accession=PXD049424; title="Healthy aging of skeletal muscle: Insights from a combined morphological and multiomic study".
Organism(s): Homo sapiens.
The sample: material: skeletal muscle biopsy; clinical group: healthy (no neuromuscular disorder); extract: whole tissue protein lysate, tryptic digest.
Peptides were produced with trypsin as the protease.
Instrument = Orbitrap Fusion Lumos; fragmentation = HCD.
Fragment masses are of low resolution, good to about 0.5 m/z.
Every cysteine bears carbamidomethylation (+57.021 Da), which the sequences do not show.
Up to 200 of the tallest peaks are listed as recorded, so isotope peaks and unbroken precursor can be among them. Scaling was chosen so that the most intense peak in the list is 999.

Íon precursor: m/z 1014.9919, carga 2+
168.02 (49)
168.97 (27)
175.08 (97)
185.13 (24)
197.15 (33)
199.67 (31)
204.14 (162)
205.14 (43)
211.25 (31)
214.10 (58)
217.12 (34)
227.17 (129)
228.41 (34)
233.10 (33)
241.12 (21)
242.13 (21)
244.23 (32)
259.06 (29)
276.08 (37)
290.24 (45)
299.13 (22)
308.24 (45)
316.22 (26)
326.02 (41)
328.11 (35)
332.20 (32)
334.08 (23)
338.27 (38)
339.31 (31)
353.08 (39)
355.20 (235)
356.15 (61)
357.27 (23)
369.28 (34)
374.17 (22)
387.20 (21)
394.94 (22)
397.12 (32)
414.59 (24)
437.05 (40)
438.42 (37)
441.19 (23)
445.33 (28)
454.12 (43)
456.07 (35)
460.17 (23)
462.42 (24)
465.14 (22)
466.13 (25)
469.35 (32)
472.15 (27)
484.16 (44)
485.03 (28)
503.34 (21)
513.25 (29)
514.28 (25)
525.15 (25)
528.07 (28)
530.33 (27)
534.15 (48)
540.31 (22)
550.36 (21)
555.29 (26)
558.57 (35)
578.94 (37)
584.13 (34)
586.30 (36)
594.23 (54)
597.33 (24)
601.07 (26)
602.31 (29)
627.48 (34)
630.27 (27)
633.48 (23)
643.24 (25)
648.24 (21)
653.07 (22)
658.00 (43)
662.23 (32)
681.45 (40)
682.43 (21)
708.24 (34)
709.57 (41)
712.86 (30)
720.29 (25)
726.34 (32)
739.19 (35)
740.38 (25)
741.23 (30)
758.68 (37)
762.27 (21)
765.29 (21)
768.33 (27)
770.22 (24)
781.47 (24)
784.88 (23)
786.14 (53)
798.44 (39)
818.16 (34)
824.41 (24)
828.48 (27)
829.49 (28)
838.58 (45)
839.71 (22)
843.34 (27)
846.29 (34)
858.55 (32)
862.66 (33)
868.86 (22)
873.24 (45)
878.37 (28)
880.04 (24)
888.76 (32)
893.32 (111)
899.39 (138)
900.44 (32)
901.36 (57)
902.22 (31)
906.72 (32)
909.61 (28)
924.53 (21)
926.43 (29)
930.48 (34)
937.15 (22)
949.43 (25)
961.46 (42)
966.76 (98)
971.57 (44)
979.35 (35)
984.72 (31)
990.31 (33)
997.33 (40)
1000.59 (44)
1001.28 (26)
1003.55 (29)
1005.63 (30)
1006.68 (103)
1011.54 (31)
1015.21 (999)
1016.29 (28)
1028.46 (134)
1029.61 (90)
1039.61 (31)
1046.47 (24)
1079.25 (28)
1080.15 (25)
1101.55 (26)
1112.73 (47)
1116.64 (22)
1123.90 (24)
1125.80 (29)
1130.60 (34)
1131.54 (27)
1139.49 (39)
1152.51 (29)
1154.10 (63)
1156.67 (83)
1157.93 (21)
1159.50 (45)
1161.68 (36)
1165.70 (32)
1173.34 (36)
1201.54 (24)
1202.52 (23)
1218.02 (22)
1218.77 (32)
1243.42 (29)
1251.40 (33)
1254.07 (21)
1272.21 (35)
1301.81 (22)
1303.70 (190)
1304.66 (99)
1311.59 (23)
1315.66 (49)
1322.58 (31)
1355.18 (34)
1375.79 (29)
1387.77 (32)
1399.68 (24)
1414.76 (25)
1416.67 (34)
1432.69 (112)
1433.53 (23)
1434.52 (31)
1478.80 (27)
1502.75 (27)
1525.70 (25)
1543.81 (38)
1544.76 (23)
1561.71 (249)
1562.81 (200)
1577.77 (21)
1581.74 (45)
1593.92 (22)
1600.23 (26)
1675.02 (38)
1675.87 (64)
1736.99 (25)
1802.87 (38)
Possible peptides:
#1 PEQIEEFKEAFMLFDR, probability 99%
Calculated mass: 2027.9663 Da
Mass error: +1.5 ppm
Backbone bonds with an ion: 14 of 15
Source protein: Myosin light chain 3 (MYL3, P08590)
Location: 48-63
Organism: Homo sapiens
Measured neutral mass: 2027.969 Da
Specificity: one end was not made by the enzyme
Residues the ladder does not order: L13-F14
Fragment annotation: 175.08 -> y1, 290.24 -> y2, 550.36 -> y4, 681.45 -> y5, 828.48 -> y6, 899.39 -> y7, 1028.46 -> y8, 1156.67 -> y9, 1303.70 -> y10, 1432.69 -> y11, 1561.71 -> y12, 1802.87 -> y14, 966.76 -> y15^2, 227.17 -> b2, 355.20 -> b3, 597.33 -> b5, 726.34 -> b6, 1130.60 -> b9, 1201.54 -> b10, 356.15 -> b3 iso1, 682.43 -> y5 iso1, 900.44 -> y7 iso1, 1029.61 -> y8 iso1, 1131.54 -> b9 iso1, 1304.66 -> y10 iso1, 1433.53 -> y11 iso1, 1562.81 -> y12 iso1